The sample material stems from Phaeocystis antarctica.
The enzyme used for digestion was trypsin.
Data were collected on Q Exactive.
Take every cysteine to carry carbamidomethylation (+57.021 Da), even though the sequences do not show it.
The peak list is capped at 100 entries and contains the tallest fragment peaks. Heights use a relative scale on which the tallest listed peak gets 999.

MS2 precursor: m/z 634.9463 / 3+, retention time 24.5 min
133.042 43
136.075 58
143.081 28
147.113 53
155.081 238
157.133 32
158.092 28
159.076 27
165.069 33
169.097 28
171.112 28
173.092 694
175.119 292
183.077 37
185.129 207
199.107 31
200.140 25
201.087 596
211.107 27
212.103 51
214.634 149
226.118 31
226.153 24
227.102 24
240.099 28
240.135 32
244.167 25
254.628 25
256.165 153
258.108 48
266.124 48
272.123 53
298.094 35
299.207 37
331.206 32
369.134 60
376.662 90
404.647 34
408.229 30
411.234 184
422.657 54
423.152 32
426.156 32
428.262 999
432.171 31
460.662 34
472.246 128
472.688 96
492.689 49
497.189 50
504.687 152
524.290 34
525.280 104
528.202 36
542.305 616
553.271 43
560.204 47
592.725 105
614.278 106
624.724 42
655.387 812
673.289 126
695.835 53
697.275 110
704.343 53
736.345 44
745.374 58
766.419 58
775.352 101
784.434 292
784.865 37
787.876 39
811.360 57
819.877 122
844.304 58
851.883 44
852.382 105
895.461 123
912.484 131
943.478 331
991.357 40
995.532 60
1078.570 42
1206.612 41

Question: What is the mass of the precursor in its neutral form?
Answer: In daltons, 1901.817, from (m/z − 1.00728) × 3.

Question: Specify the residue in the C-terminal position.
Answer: Residue: arginine (R).

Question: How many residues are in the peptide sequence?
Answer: The peptide has 16 residues.

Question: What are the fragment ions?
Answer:
ion	m/z
y1	175.119
y3	331.206
y4	428.262
y4(2+)	214.634
y5	542.305
y6	655.387
y7	784.434
y8	912.484
y12(2+)	736.345
y14(2+)	851.883
b2	201.087
b3	272.123
b6	697.275
b7	844.304
b7(2+)	422.657
b8	991.357
b9(2+)	560.204
b10(2+)	624.724
y1-NH3	158.092
y4-NH3	411.234
y5-NH3	525.280
y7-H2O	766.419
y8-NH3	895.461
y9-CH4SO	995.532
y12-CH4SO(2+)	704.343
y14-CH4SO(2+)	819.877
b2-H2O	183.077
a2	173.092
internal PG	155.081
internal NP	212.103
internal QE-H2O	240.099
internal QE	258.108
internal HQ	266.124
internal CH	298.094
internal ACH	369.134
internal CHQ	426.156
internal ACHQ	497.189
imm C(cam)	133.042

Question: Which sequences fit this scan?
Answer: AEACHQM(+15.99)M(+15.99)QELNPGVR
Confidence: very strong

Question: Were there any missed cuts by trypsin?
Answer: No, none.

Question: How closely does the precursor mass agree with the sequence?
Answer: The calculated m/z equals 634.9467; accordingly, the error equals -0.6 ppm.